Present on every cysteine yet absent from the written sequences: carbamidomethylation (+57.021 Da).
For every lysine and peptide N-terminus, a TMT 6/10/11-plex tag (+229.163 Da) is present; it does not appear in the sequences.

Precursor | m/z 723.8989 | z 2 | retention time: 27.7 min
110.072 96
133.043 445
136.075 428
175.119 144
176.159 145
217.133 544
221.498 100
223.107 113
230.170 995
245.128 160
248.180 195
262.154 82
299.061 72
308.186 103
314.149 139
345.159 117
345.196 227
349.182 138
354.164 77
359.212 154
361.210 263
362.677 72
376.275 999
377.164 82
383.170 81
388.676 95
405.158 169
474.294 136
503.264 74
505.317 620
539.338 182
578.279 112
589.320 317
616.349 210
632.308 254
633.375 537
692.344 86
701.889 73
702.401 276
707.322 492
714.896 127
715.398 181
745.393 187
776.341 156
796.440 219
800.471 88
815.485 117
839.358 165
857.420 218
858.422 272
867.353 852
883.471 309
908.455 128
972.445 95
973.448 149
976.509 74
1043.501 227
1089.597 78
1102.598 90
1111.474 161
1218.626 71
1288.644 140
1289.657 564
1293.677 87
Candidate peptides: {"DGTEIYYK": 0.99}
Mods: only the fixed ones
Formula: C61[13C]8H105N11[15N]2O20
Precursor error: +1.7 ppm
Bond coverage: 6 of 7
Precursor neutral mass: 1445.783 Da
Peak identities:
* 376.275 = y1
* 230.170 = cleaved tag
* 136.075 = imm(Y)
* 702.401 = y3
* 632.308 = b4
* 345.196 = b1
* 745.393 = b5
* 539.338 = y2
* 715.398 = p-18(2+) M+1
* 908.455 = b6
* 714.896 = p-18(2+)
* 815.485 = y4
* 1102.598 = y7
* 503.264 = b3

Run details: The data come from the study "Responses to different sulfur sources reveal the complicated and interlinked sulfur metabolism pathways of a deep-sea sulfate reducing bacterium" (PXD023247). Organism of origin: Oceanidesulfovibrio marinus. Sample details: run type: fraction series; strain: CS1; material: cells. Protease used: trypsin. MS instrument: Q Exactive Plus | fragmentation: HCD.